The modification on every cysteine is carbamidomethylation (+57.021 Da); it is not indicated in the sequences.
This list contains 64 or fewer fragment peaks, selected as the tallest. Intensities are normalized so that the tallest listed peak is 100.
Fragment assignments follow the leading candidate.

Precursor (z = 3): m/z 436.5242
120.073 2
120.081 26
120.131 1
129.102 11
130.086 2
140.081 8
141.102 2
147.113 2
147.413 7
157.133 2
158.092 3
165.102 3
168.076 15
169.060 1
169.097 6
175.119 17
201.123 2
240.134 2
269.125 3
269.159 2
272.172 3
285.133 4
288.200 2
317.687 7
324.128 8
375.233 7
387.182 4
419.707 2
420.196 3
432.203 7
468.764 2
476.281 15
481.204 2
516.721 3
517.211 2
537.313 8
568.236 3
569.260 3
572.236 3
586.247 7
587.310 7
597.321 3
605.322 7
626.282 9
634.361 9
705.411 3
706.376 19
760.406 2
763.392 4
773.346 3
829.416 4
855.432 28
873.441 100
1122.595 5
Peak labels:
120.081  imm(F)
158.092  y(1)-NH3
175.119  y(1)
272.172  y(2)
285.133  y(4)++
387.182  y(6)++
420.196  b(4)
432.203  y(3)
516.721  y(9)++
517.211  b(5)-H2O
569.260  y(4)
572.236  y(10)-NH3++
626.282  y(5)
773.346  y(6)
ID: FQSGDFGHCPR (99%)
Mass error: -0.4 ppm | Intensity explained: 21% | Neutral mass: 1306.551 Da | Order not shown by the fragments: F1-Q2, S3-G4

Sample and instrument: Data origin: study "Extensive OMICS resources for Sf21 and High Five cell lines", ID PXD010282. The study covers Spodoptera frugiperda and Trichoplusia ni. enzyme=trypsin. Charge deconvolution was applied to those fragments whose charge was readable.